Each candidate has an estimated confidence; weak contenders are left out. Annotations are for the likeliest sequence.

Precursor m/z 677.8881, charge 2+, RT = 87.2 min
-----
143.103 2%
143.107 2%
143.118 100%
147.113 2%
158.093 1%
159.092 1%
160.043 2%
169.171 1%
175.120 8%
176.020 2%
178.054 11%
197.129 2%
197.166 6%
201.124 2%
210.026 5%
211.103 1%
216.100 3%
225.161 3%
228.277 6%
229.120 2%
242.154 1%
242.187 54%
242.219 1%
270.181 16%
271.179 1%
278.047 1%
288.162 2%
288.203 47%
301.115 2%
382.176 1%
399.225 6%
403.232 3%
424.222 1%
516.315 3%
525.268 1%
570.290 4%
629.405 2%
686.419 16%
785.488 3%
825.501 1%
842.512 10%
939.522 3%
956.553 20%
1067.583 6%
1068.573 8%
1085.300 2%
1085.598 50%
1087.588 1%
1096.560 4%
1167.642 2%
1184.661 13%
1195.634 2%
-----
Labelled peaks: 175.120: y1+, 288.203: y2+, 403.232: y3+, 516.315: y4+, 629.405: y5+, 686.419: y6+, 785.488: y7+, 842.512: y8+, 956.553: y9+, 1085.598: y10+, 1184.661: y11+, 270.181: b2+, 399.225: b3+, 570.290: b5+, 1067.583: b10+, 158.093: y1-NH3+, 271.179: y2-NH3+, 939.522: y9-NH3+, 1068.573: y10-NH3+, 1167.642: y11-NH3+, 143.118: a1+, 242.187: a2+, 201.124: internal VE-CO, 229.120: internal VE, 301.115: internal ENG
Putative peptide: [+57.0215]-IVENGVGIIDIR
Reliability: strong
Calculated mass: 1353.7616 Da
Precursor mass error: +0.0 ppm
Matched intensity: 85%
Bond coverage: 11 of 11
Residues the ladder does not order: none

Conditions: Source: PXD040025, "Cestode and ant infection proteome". Species of origin: Temnothorax nylanderi. Cleaved with trypsin. MS instrument: Q Exactive HF | fragmentation: HCD.